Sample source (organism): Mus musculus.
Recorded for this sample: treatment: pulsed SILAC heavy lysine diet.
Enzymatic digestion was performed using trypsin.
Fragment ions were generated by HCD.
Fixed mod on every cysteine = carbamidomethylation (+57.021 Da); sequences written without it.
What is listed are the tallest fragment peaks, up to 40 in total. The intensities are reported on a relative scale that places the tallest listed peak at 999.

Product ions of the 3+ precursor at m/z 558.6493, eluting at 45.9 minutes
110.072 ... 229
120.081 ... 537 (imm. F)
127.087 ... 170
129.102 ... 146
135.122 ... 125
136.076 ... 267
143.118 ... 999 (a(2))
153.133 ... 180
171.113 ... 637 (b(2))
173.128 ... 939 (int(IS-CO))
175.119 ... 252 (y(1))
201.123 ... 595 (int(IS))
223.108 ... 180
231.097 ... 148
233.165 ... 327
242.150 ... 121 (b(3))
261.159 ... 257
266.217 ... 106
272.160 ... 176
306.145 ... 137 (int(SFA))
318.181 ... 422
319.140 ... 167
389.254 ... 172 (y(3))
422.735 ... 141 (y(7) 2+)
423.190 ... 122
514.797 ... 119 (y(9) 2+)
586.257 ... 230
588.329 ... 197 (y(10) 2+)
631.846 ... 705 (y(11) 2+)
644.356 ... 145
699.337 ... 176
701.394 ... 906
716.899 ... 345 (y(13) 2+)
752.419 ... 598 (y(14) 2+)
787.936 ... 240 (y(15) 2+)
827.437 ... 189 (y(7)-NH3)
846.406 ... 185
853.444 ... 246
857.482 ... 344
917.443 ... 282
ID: VAAGISFAIPSDRITR (prob. 0.99)
Mods: none
Molecular formula: C74H124N22O22
Calculated monoisotopic mass: 1672.9261 Da
Precursor mass error: +0.0 ppm
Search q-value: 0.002
Protein: Serine protease HTRA3 (Htra3, Q9D236)
Neutral mass: 1672.926 Da